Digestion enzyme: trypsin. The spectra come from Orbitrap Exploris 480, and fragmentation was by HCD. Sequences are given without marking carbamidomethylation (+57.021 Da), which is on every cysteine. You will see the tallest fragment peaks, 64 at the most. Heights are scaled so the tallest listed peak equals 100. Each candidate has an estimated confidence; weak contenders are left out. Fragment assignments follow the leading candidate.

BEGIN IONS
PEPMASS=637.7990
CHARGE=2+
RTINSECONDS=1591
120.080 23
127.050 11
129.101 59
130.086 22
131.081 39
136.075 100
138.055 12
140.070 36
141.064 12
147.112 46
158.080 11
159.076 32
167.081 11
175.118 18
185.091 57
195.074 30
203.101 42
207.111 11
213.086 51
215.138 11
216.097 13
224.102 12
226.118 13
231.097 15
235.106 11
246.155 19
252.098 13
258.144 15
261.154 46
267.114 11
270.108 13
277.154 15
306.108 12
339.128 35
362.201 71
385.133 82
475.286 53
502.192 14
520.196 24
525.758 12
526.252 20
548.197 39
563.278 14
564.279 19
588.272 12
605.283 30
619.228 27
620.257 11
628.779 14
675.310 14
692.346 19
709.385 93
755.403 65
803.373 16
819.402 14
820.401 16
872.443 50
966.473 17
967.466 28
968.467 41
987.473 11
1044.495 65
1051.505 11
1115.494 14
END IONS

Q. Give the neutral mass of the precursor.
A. 1273.583 Da. Working: subtract the proton mass 1.00728 from the m/z, then multiply by 2.

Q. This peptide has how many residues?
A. 11 residues.

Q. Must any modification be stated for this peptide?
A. No modification to report.

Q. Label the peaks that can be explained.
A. 147.112 (y1 +K), 261.154 (y2 +N), 362.201 (y3 +T), 475.286 (y4 +L), 709.385 (y6 +AY), 872.443 (y7 +Y), 987.473 (y8 +D), 1044.495 (y9 +G), 231.097 (b2 +ET), 129.101 (y1-H2O), 130.086 (y1-NH3), 213.086 (b2-H2O), 270.108 (b3-H2O), 385.133 (b4-H2O), 548.197 (b5-H2O), 619.228 (b6-H2O), 203.101 (a2), 131.081 (internal TG-CO), 141.064 (internal TG-H2O), 159.076 (internal TG), 207.111 (internal YA-CO), 215.138 (internal LT), 216.097 (internal TN), 235.106 (internal YA), 277.154 (internal YL), 136.075 (imm Y)

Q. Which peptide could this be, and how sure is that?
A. ETGDYAYLTNK
Match confidence: 99%